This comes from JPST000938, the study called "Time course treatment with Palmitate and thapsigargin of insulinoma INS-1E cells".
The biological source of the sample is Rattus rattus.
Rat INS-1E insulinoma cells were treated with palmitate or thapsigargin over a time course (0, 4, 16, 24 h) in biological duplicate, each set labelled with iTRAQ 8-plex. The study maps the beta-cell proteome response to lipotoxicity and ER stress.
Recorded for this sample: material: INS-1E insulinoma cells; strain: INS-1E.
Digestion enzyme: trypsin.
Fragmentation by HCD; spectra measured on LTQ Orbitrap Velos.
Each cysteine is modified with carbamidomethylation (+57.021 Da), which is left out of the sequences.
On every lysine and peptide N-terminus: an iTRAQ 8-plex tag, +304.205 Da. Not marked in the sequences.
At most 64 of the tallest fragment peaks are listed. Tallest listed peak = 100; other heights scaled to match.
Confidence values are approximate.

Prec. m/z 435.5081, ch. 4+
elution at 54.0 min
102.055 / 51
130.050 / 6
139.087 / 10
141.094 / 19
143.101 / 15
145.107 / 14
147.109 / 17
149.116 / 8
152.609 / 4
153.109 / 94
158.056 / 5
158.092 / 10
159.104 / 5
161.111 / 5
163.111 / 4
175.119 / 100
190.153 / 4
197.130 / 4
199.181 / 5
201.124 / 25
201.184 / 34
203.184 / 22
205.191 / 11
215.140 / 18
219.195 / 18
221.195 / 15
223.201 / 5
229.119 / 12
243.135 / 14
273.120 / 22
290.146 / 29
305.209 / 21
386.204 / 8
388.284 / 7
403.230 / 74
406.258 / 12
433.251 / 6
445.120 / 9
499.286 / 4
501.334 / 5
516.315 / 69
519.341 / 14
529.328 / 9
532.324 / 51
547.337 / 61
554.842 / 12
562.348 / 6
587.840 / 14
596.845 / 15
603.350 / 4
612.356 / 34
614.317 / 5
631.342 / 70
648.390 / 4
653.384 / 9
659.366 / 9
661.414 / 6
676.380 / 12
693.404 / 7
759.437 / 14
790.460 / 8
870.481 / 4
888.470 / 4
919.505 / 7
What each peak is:
- 175.119: y1 +R
- 290.146: y2 +D
- 403.230: y3 +I
- 516.315: y4 +L
- 631.342: y5 +D
- 532.324: y6++ +K
- 596.845: y7++ +E
- 653.384: y8++ +L
- 547.337: b2 +EL
- 676.380: b3 +E
- 554.842: b4++ +K
- 612.356: b5++ +D
- 158.092: y1-NH3
- 273.120: y2-NH3
- 386.204: y3-NH3
- 499.286: y4-NH3
- 614.317: y5-NH3
- 587.840: y7-H2O++
- 529.328: b2-H2O
- 603.350: b5-H2O++
- 406.258: a1
- 519.341: a2
- 648.390: a3
- 201.124: int. DL-CO
- 215.140: int. LE-CO
- 229.119: int. DL
- 243.135: int. LE
- 562.348: int. EK
- 661.414: int. KDL
- 790.460: int. LEKD
- 102.055: imm(E)
- 305.209: intact tag
Proposed peptide: ELEKDLIDR
Probability: 99%
Alternative assignments: none found
Modifications: only the fixed ones | Formula: C62[13C]14H131N19[15N]2O24 | Calculated monoisotopic mass: 1738.0086 Da | Explained intensity: 67% | Bond coverage: 8 of 8 | Protein match: Pyruvate carboxylase, mitochondrial (Pc, P52873)